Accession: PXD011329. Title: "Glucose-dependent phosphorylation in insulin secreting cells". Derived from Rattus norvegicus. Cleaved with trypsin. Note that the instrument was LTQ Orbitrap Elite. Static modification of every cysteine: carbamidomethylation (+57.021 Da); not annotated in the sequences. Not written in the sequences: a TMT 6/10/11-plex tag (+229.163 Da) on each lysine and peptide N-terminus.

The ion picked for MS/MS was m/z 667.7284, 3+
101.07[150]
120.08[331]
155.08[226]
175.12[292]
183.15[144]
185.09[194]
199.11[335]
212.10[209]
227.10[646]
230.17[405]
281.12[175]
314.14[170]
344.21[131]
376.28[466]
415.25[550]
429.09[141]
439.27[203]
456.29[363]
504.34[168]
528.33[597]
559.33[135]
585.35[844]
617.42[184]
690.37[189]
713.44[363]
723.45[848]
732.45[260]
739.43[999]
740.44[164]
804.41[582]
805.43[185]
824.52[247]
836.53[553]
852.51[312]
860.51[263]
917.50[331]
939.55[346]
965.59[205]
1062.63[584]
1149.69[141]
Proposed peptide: NALGPGLSPELGPLPALR, probability 0.99
Calculated monoisotopic mass: 2000.1622 Da | Precursor error: +0.6 ppm | Explained intensity: 66% | Protein: Leucine rich repeat containing 47 (Lrrc47, F1LT49) | Location: 107-124 | Precursor neutral mass: 2000.163 Da | Stretches of unproven order: P5-G6, P9-E10, G12-L14, P15-L17
Peak labels: {"int GP": 155.08, "y1": 175.12, "int SP": 185.09, "int PE-CO": 199.11, "int GPG": 212.10, "int PE": 227.10, "whole tag": 230.17, "int SPE": 314.14, "b1": 344.21, "b2": 415.25, "y4-NH3": 439.27, "y4": 456.29, "b3": 528.33, "b4": 585.35, "y7": 723.45, "b6": 739.43, "a7": 824.52, "y8": 836.53, "b7": 852.51, "b8": 939.55, "y10": 1062.63}